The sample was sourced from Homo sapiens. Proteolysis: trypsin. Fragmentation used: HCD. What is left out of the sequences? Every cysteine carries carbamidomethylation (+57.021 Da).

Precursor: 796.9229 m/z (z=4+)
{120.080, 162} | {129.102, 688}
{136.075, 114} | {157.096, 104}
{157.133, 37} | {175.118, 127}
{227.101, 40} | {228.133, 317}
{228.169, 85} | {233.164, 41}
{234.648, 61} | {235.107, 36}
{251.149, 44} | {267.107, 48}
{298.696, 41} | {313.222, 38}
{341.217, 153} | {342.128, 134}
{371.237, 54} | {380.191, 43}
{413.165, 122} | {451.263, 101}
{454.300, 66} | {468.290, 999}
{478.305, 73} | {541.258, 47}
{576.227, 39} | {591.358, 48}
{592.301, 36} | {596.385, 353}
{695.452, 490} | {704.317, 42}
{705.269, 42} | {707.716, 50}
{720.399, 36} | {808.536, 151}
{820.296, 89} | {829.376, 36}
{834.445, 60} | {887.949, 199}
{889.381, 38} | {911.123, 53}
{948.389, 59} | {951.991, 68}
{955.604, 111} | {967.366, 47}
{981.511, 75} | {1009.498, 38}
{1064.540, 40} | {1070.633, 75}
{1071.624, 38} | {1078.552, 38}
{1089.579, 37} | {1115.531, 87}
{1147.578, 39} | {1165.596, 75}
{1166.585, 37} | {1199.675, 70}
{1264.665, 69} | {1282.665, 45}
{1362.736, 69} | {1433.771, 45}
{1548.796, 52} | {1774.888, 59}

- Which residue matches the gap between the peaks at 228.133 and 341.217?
  The two peaks differ by 113.084; this matches leucine or isoleucine (L/I), residue mass 113.084.

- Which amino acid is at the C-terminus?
  Arginine (R).

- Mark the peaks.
  175.118 = y1 +R, 371.237 = y3 +PV, 468.290 = y4 +P, 234.648 = y4++, 596.385 = y5 +K, 298.696 = y5++, 695.452 = y6 +V, 808.536 = y7 +I, 955.604 = y8 +F, 478.305 = y8++, 1070.633 = y9 +D, 1199.675 = y10 +E, 1362.736 = y11 +Y, 1433.771 = y12 +A, 1548.796 = y13 +D, 1774.888 = y15 +PE, 887.949 = y15++, 951.991 = y16++ +K, 911.123 = y23+++, 157.096 = b1 +(+43.01)-I, 228.133 = b2 +A, 341.217 = b3 +I, 454.300 = b4 +L, 591.358 = b5 +H, 720.399 = b6 +E, 834.445 = b7 +N, 981.511 = b8 +F, 592.301 = b10++ +TT, 1282.665 = b11 +V, 1115.531 = b19++, 451.263 = y4-NH3, 1064.540 = b9-H2O, 1165.596 = b10-H2O, 1166.585 = b10-NH3, 1264.665 = b11-H2O, 129.102 = a1, 313.222 = a3, 227.101 = int(PE), 228.169 = int(VK), 235.107 = int(AY), 251.149 = int(LH), 267.107 = int(HE), 342.128 = int(PED), 380.191 = int(LHE), 413.165 = int(PEDA), 576.227 = int(PEDAY), 705.269 = int(PEDAYE), 120.080 = imm(F), 136.075 = imm(Y)

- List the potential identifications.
  (+43.01)-IAILHENFTTVKPEDAYEDFIVKPPVR 0.99

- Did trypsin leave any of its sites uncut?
  Missed sites: 0.

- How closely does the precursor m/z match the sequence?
  Calculated m/z: 796.9224; error: +0.6 ppm.

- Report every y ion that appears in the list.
  y1, y3, y4, y5, y6, y7, y8, y9, y10, y11, y12, y13, y15, y16 and y23.

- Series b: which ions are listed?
  b1, b2, b3, b4, b5, b6, b7, b8, b10, b11 and b19.